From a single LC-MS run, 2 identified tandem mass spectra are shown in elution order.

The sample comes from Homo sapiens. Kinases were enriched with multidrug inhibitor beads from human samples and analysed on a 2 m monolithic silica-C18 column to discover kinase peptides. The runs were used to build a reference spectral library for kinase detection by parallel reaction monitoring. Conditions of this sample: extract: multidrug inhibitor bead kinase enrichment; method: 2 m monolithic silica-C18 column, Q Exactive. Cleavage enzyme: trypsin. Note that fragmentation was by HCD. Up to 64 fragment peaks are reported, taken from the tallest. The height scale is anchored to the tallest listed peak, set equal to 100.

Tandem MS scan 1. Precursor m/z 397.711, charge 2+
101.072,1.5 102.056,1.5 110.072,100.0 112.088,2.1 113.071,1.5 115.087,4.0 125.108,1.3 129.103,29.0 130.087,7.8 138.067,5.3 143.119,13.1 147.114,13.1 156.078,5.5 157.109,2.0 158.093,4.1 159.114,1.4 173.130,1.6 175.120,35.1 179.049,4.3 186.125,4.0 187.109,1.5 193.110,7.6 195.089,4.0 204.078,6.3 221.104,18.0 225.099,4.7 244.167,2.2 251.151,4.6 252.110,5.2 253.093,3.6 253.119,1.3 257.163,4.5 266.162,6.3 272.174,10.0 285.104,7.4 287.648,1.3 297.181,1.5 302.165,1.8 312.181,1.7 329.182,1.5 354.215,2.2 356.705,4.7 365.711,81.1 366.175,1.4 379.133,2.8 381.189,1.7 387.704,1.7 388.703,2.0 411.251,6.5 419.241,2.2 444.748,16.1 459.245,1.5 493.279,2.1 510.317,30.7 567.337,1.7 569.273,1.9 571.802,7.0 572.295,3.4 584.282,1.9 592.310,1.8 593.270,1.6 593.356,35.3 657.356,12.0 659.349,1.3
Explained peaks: y1 +R at 175.120 | y2 +H at 312.181 | y3 +V at 411.251 | y4 +V at 510.317 | y5 +M[Oxidation] at 657.356 | y5++ at 329.182 | b2 +HM[Oxidation] at 285.104 | y1-H2O at 157.109 | y1-NH3 at 158.093 | y5-CH4SO at 593.356 | y5-CH4SO++ at 297.181 | b2-CH4SO at 221.104 | b4-CH4SO at 419.241 | parent-CH4SO++ at 365.711 | parent-H2O++ at 388.703 | imm. H at 110.072 | imm. R-NH3 at 112.088
Peptide call: HM[Oxidation]VVHR
Reliability: 90%
Modifications: oxidation on M2
Formula: C33H55N13O8S
Precursor neutral mass: 793.407 Da
Order not fixed by the main ion series: none

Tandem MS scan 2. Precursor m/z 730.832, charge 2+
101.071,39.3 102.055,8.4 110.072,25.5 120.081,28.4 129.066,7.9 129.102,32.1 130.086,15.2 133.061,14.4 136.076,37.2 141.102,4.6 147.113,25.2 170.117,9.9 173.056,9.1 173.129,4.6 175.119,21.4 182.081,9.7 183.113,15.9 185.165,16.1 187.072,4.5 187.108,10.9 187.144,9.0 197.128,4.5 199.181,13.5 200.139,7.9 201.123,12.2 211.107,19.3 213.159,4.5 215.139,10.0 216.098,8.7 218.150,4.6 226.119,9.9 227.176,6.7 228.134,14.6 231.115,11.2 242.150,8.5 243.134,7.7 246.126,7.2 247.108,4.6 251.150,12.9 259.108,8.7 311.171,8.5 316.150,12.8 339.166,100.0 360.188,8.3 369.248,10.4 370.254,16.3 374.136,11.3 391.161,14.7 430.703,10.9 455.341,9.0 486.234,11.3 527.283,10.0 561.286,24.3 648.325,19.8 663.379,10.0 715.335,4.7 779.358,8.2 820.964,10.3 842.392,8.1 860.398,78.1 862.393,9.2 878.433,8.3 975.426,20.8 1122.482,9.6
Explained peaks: y1 +K at 147.113 | y5 at 561.286 | y6 +S at 648.325 | y8 +PD at 860.398 | y8++ at 430.703 | y9 +D at 975.426 | b2 +[Gln->pyro-Glu]-QV at 211.107 | b3 +Q at 339.166 | b4 +F at 486.234 | y1-H2O at 129.102 | y1-NH3 at 130.086 | y6-NH3++ at 316.150 | y8-H2O at 842.392 | a2 at 183.113 | a3 at 311.171 | int(VQ-CO) at 200.139 | int(VQ) at 228.134 | int(QFD) at 391.161 | imm. Q at 101.071 | imm. E at 102.055 | imm. F at 120.081
Peptide call: [Gln->pyro-Glu]-QVQFDPDSPETSK
Reliability: 99%
Modifications: cyclisation to pyroglutamate on the N-terminus
Formula: C63H93N15O25
Precursor neutral mass: 1459.649 Da
Order not fixed by the main ion series: Q1-V2, P6-D7, P9-S12